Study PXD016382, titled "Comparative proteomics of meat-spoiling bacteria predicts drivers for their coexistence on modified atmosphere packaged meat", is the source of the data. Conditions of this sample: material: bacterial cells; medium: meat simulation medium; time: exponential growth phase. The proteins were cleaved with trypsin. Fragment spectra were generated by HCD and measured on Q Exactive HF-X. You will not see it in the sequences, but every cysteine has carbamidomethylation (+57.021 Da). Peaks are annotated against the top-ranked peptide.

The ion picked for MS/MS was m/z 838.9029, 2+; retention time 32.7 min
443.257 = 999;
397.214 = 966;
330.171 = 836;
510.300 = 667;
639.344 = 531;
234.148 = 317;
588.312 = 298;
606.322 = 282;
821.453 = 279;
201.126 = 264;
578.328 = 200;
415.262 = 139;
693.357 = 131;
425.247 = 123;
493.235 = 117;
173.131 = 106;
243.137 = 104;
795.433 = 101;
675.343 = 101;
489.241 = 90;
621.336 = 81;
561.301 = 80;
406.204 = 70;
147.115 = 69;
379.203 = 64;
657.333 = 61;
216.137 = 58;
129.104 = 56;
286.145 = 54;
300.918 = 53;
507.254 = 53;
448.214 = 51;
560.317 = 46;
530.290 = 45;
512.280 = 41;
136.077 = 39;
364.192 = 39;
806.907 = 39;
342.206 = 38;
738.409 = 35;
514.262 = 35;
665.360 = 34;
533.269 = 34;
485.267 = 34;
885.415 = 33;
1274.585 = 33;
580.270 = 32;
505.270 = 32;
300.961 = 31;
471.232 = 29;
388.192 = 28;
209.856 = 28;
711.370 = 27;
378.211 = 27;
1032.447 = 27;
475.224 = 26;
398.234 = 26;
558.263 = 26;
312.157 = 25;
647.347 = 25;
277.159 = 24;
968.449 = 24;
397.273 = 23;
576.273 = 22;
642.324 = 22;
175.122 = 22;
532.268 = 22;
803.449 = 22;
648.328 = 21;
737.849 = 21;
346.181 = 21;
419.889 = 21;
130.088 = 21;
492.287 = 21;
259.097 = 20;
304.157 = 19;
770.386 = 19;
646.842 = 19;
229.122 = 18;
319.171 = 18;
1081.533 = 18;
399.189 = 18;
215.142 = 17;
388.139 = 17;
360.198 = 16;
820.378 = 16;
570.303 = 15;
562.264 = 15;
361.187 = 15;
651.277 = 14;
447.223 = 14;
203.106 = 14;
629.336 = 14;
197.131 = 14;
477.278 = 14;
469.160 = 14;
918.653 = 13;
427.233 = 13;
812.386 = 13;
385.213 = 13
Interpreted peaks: [(286.15, "b3-H2O"), (806.91, "precursor-CH4SO^2"), (514.26, "y4"), (885.42, "y7"), (1274.59, "y10"), (1032.45, "y8"), (968.45, "y8-CH4SO"), (642.32, "y5"), (175.12, "y1"), (532.27, "b5"), (737.85, "y12^2"), (304.16, "b3"), (770.39, "y6"), (1081.53, "y9-CH4SO"), (203.11, "b2"), (385.21, "b4-H2O")]
Rank 1: TTTVEIM[+15.9949]DQQAMHR [90%]
Mods: oxidation on M7 | Elemental formula: C67H113N21O25S2 | Calculated mass: 1675.7658 Da | Bonds covered: 10 of 13 | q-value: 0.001 | Protein: Bifunctional protein PyrR (pyrR, A0A1D2KVV7) | Protein positions: 2-15 | Organism: Brochothrix thermosphacta | Order not shown by the fragments: A11-H13